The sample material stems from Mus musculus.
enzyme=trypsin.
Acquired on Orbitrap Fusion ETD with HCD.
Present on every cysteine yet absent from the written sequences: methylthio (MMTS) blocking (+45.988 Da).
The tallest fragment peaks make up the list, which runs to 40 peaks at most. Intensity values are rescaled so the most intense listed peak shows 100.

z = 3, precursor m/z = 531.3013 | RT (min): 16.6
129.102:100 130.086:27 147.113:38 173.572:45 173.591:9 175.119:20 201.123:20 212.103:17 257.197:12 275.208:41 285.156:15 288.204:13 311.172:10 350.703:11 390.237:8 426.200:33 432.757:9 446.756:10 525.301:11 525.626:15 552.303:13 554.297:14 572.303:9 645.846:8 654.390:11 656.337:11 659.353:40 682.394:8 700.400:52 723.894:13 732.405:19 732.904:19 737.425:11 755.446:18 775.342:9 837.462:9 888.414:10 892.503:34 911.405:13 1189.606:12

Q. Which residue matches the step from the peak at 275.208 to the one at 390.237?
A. The peaks are 115.029 apart, matching aspartate (D) with residue mass 115.027.

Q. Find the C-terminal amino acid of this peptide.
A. Lysine (K)

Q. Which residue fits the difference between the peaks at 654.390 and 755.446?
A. gap=101.056; residue=threonine (T); residue mass=101.048

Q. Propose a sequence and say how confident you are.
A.
  KGVQLQTHPNVDKK (confidence 0.99)

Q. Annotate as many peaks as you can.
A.
147.113: y1
275.208: y2
390.237: y3
700.400: y6
350.703: y6 2+
837.462: y7
732.405: y13 2+
654.390: b6
755.446: b7
892.503: b8
446.756: b8 2+
552.303: b10 2+
659.353: b12 2+
129.102: y1-H2O
130.086: y1-NH3
682.394: y6-H2O
645.846: y11-NH3 2+
723.894: y13-NH3 2+
737.425: b7-H2O
257.197: a3
525.301: parent-H2O 3+
525.626: parent-NH3 3+
212.103: int PN
285.156: int GVQ
311.172: int PNV
426.200: int PNVD
554.297: int PNVDK
732.904: y13 2+ isotope

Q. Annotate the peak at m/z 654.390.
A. At m/z 654.390: b6, corresponding to the first 6 residues (KGVQLQ), charge 1+.